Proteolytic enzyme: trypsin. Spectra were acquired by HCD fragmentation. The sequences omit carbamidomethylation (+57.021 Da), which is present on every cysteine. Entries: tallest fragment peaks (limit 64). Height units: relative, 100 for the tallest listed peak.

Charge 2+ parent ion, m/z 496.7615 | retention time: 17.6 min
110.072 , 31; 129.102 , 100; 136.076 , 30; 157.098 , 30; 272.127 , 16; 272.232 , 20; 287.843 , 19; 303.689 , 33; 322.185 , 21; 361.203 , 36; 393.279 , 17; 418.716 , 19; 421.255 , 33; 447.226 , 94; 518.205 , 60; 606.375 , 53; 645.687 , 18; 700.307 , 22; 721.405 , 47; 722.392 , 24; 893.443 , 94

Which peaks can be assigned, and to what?
y2 +FR	322.185
y3 +V	421.255
y5 +GK	606.375
y5++	303.689
y6 +D	721.405
y6++	361.203
y7++ +D	418.716
y8 +G	893.443
y8++	447.226
b2 +VG	157.098
b3 +D	272.127
a2	129.102

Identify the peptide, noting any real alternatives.
VGDDGKVFR - 99%